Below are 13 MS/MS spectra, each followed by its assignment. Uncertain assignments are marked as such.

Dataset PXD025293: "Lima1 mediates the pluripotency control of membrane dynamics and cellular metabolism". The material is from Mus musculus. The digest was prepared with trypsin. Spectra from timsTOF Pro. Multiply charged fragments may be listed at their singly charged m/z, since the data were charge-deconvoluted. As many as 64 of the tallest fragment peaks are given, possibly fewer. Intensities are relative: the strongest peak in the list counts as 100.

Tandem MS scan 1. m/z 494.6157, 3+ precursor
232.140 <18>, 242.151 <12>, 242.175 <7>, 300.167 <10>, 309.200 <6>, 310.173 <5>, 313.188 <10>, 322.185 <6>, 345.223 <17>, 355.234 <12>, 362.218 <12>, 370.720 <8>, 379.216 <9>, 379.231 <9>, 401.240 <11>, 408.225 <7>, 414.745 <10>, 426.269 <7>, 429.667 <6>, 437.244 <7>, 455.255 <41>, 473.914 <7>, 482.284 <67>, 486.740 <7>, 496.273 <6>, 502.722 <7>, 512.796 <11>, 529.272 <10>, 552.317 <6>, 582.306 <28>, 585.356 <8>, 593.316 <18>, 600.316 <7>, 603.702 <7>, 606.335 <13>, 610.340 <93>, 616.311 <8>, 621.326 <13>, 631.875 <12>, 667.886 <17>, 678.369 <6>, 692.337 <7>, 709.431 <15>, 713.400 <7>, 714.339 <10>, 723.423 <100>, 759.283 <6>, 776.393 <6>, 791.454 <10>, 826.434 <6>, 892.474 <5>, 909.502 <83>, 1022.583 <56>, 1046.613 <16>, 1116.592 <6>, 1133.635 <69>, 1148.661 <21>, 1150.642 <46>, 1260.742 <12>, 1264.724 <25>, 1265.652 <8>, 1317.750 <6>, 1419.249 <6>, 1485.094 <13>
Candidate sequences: {"FALQLWLQHLGR": "99%"}
Cleavages seen: 9 of 11; Source protein: m7GpppN-mRNA hydrolase NUDT17 (Nudt17, Q9CWD3); Stretches of unproven order: A2-L3, G11-R12
Fragment assignments:
232.140: y2
242.151: internal LQ
300.167: internal LW
313.188: internal ALQ
345.223: y3
355.234: internal LQL
362.218: y6²⁺
426.269: internal ALQL
455.255: y7²⁺
482.284: y4
593.316: y5-NH3
610.340: y5
667.886: y11²⁺
723.423: y6
892.474: y7-NH3
909.502: y7
1022.583: y8
1150.642: y9
1317.750: y11-NH3

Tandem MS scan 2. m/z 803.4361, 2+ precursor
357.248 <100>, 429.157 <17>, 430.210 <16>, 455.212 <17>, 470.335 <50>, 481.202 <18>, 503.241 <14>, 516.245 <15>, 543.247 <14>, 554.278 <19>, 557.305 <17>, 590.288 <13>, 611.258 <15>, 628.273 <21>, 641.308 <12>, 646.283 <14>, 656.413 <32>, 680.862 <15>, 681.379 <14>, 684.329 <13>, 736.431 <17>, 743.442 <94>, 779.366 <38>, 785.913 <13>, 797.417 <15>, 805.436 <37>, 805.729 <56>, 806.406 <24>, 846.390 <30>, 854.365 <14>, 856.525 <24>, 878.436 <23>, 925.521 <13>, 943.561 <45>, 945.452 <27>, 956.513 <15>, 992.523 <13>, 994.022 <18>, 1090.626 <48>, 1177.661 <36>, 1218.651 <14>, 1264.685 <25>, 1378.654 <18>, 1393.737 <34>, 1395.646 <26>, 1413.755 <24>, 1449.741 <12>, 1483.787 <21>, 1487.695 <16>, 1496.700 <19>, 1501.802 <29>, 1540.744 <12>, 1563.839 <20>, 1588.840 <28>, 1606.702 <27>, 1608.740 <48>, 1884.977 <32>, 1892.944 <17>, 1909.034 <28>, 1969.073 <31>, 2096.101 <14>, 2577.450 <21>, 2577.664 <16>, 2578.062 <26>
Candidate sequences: {"NLNSSFSISWLPLK": "99%"}
Cleavages seen: 9 of 13; Source protein: Protein MMS22-like (Mms22l, B1AUR6); Stretches of unproven order: N1-N3, P12-K14
Fragment assignments:
357.248: y3
470.335: y4
516.245: b5
646.283: b6-NH3
656.413: y5
680.862: y12-H2O²⁺
743.442: y6
846.390: b8-NH3
856.525: y7
943.561: y8
1090.626: y9
1177.661: y10
1264.685: y11

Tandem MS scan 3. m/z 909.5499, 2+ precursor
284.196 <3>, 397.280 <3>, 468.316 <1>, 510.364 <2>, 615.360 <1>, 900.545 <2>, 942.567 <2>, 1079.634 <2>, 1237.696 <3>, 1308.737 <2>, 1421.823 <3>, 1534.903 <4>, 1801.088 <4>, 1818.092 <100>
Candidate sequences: {"LAVLLAGTHTLLQQALR": "90%"}
Cleavages seen: 7 of 16; Source protein: COMM domain-containing protein 5 (Commd5, Q8R395); Stretches of unproven order: L1-V3, G7-T8, T10-L12, Q13-R17
Fragment assignments:
284.196: b3
397.280: b4
510.364: b5
615.360: y5
900.545: prec-H2O²⁺
942.567: y8
1079.634: y9
1237.696: y11
1308.737: y12
1421.823: y13
1534.903: y14
1818.092: prec

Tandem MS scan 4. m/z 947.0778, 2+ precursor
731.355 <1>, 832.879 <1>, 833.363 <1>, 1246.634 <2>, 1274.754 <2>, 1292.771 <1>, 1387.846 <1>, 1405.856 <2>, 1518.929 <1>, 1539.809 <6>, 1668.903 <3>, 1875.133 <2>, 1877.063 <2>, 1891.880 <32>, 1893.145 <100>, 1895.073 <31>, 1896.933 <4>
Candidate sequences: {"VLGVQRPLLQSTIIVEK": "60%"}
Fragment assignments:
1274.754: b12-H2O
1292.771: b12
1387.846: b13-H2O
1405.856: b13
1518.929: b14
1893.145: prec

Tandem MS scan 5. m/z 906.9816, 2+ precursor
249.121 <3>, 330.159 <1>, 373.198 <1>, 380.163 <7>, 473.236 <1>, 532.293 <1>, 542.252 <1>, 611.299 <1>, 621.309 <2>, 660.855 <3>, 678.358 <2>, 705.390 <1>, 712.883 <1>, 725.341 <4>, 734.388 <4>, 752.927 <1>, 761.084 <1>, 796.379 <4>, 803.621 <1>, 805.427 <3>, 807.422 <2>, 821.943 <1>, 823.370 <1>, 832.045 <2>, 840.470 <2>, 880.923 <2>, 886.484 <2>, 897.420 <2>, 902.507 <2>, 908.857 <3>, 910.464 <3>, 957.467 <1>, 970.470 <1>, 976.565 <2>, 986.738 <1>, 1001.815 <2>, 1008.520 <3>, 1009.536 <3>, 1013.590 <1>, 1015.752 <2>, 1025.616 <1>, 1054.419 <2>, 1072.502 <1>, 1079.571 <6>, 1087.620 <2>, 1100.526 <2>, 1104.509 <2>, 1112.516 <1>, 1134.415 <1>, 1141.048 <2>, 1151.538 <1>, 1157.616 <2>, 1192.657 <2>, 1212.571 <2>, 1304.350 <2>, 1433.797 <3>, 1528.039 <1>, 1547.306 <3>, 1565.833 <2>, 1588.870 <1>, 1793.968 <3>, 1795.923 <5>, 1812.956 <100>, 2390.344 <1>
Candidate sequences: {"TFMIQIAVLANHQNGR": "99%"}
Cleavages seen: 9 of 15; Source protein: Anaphase-promoting complex subunit 10 (Anapc10, Q8K2H6); Stretches of unproven order: T1-F2, V8-L9, H12-R16
Fragment assignments:
249.121: b2
380.163: b3
611.299: y5
621.309: b5
660.855: y12²⁺
725.341: y6
734.388: b6
796.379: y7
805.427: b7
886.484: b8-H2O
1008.520: y9
1079.571: y10
1192.657: y11
1433.797: y13
1812.956: prec

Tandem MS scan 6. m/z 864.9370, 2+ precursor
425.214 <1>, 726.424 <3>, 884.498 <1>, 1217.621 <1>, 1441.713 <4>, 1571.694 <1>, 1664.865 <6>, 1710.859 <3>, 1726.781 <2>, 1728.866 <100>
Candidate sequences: {"SSLHSSVM[Oxidation]ASPGGLGAVR": "90%"}
Cleavages seen: 5 of 17; Source protein: Anillin (Anln, Q8K298); Stretches of unproven order: S1-L3, S6-M8, A9-S10, P11-R18
Fragment assignments:
425.214: b4
726.424: y8
884.498: y10
1217.621: y13
1441.713: y15
1728.866: prec

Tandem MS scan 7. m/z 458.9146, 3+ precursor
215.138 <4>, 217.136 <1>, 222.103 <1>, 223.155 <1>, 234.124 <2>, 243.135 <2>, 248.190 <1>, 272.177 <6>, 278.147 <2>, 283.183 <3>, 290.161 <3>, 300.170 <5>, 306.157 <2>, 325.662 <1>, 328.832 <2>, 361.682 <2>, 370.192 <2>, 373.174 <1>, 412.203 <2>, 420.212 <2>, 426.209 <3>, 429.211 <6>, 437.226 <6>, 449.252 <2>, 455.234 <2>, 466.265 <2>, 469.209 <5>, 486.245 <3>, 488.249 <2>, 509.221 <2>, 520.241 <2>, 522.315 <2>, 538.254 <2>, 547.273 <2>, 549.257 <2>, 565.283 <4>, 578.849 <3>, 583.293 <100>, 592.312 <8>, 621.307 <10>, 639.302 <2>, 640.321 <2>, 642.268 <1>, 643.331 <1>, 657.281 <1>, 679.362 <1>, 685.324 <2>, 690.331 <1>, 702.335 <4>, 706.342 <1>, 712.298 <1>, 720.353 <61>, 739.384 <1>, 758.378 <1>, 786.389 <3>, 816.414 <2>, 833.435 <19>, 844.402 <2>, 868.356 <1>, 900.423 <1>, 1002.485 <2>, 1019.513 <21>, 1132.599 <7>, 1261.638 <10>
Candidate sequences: {"LEIWIHPSHSR": "99%"}
Cleavages seen: 7 of 10; Source protein: Telomerase-binding protein EST1A (Smg6, P61406); Stretches of unproven order: S8-R11
Fragment assignments:
215.138: a2
243.135: b2
272.177: internal IW-CO
300.170: internal IW
429.211: internal EIW
437.226: internal WIH
469.209: y4-NH3
486.245: y4
565.283: y5-H2O
583.293: y5
702.335: y6-H2O
720.353: y6
816.414: y7-NH3
833.435: y7
1002.485: y8-NH3
1019.513: y8
1132.599: y9
1261.638: y10

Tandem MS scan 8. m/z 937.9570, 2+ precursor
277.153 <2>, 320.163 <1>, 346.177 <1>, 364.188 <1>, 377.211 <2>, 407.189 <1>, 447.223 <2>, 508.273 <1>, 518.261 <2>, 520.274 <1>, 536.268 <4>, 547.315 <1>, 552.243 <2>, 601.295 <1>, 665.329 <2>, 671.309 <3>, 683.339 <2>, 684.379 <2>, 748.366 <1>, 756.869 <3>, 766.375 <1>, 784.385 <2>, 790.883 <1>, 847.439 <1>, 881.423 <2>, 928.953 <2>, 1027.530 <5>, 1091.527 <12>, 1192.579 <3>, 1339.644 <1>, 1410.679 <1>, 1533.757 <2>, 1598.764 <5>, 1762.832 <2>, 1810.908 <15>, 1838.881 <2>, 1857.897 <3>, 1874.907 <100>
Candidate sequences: {"IYSTAFTPM[Oxidation]YHAVTTR": "99%"}
Cleavages seen: 11 of 15; Source protein: Glutathione reductase, mitochondrial (Gsr, P47791); Stretches of unproven order: I1-Y2, A12-V13, T14-R16
Fragment assignments:
277.153: b2
346.177: b3-H2O
364.188: b3
377.211: y3
407.189: internal STAF
447.223: b4-H2O
508.273: a5
518.261: b5-H2O
536.268: b5
547.315: y5
665.329: b6-H2O
683.339: b6
684.379: y6
766.375: b7-H2O
784.385: b7
790.883: y14-H2O²⁺
847.439: y7
881.423: b8
928.953: prec-H2O²⁺
1027.530: y9-CH4SO
1091.527: y9
1192.579: y10
1339.644: y11
1410.679: y12
1598.764: y14
1874.907: prec

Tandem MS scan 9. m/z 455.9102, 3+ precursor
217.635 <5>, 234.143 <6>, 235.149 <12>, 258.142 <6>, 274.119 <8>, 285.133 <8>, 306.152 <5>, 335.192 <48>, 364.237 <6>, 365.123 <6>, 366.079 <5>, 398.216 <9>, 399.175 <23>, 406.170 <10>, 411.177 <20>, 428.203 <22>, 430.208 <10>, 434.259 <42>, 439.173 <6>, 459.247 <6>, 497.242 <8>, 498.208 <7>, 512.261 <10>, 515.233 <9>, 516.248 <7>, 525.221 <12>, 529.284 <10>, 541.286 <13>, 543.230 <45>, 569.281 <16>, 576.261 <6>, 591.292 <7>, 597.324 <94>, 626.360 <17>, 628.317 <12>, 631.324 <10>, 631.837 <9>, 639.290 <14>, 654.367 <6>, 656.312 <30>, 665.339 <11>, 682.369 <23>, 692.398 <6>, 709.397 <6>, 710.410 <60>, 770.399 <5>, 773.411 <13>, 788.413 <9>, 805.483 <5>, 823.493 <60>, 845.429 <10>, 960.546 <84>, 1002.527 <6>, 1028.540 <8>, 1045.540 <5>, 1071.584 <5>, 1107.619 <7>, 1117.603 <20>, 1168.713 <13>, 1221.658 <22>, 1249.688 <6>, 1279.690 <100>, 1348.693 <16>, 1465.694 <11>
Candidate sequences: {"SGNFHLIYVTSK": "99%"}
Cleavages seen: 9 of 11; Source protein: Kinetochore-associated protein 1 (Kntc1, Q8C3Y4); Stretches of unproven order: S1-G2, S11-K12
Fragment assignments:
217.635: y4²⁺
234.143: y2
285.133: internal FH
335.192: y3
398.216: internal FHL
399.175: internal NFH
406.170: b4
434.259: y4
512.261: internal NFHL
515.233: a5
525.221: b5-H2O
543.230: b5
597.324: y5
628.317: a6
631.324: y11-NH3²⁺
639.290: b6-NH3
656.312: b6
692.398: y6-H2O
710.410: y6
805.483: y7-H2O
823.493: y7
960.546: y8
1107.619: y9
1221.658: y10

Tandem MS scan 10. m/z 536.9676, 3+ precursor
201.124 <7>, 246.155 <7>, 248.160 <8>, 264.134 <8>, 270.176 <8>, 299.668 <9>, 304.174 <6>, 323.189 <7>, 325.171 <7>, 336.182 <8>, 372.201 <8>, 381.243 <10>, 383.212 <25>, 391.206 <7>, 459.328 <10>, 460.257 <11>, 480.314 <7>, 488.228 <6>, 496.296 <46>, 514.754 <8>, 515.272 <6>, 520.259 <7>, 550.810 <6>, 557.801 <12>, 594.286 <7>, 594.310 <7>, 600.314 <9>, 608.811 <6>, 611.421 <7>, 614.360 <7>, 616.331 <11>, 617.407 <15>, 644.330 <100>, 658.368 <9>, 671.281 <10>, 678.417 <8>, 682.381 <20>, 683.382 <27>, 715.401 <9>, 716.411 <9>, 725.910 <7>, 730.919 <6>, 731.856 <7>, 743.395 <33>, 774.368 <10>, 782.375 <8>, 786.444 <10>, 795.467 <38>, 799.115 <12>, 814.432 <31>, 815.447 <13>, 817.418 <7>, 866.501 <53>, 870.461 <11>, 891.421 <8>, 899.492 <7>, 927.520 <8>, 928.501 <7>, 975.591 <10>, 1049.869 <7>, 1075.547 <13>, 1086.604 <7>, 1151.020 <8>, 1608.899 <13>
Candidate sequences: {"RFPGWVALWLHAR": "99%"}
Cleavages seen: 8 of 12; Source protein: DNA-binding protein REPIN1 (Repin1, Q5U4E2); Stretches of unproven order: R1-F2, P3-W5, A12-R13
Fragment assignments:
246.155: y2
304.174: b2
372.201: b6²⁺
383.212: y3
488.228: internal FPGW
496.296: y4
616.331: a5
644.330: b5
682.381: y5
715.401: a6
743.395: b6
795.467: y6
814.432: b7
866.501: y7
927.520: b8

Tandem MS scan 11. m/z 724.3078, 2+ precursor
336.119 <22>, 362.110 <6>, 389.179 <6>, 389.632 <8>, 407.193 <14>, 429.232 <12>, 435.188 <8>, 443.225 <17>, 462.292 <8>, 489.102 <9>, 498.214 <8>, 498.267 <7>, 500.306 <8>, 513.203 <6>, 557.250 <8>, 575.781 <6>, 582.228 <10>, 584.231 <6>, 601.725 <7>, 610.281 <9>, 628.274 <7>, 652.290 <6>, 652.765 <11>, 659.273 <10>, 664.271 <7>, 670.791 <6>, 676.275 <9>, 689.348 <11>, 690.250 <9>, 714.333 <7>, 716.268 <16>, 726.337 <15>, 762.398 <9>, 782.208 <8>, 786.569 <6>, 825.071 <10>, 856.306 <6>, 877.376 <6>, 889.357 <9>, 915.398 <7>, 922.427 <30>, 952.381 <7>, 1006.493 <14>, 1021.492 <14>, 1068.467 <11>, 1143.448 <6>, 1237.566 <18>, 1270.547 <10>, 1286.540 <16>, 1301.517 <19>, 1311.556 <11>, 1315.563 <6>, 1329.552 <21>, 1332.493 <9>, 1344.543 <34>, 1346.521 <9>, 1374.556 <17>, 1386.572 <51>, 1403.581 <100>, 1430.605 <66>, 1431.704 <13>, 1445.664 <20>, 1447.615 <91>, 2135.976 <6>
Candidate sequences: no reliable match

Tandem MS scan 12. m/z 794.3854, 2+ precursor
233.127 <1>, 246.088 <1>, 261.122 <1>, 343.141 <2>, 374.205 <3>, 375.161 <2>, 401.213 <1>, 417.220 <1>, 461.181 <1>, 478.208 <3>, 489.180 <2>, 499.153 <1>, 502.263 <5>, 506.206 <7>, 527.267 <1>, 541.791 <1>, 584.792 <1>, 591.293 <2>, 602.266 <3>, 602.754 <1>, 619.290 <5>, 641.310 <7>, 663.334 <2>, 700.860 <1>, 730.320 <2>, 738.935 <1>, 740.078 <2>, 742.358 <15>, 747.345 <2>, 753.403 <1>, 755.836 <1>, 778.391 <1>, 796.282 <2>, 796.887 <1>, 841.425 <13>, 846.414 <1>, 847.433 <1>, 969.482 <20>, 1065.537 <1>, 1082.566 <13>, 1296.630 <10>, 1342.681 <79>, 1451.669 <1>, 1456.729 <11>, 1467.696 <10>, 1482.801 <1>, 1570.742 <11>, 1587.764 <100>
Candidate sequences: unidentified

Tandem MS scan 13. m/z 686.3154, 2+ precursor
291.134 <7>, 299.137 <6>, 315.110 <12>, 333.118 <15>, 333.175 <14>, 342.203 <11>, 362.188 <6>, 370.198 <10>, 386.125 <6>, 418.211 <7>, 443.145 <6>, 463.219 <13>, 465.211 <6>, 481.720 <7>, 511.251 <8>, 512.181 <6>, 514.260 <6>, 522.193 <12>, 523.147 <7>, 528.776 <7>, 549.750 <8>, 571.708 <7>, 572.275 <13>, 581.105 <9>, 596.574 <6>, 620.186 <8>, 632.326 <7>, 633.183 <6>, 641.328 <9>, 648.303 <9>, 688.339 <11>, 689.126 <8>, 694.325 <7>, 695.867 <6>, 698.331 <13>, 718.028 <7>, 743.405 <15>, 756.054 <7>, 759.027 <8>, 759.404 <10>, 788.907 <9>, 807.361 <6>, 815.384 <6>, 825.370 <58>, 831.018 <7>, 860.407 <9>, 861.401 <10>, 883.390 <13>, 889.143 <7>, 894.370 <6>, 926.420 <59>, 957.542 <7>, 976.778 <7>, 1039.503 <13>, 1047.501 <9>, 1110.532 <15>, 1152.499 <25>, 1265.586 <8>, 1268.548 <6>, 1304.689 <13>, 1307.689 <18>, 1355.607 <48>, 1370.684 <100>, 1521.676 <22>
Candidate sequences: {"C[Carbamidomethyl]TALTFTASEDR": "90%"}
Cleavages seen: 5 of 11; Source protein: tRNA (guanine-N(7)-)-methyltransferase non-catalytic subunit WDR4 (Wdr4, Q9EP82); Stretches of unproven order: C1-T2, T7-R12
Fragment assignments:
315.110: b3-H2O
333.118: b3
511.251: y9-H2O²⁺
694.325: b6
807.361: y7-H2O
825.370: y7
926.420: y8
1039.503: y9
1110.532: y10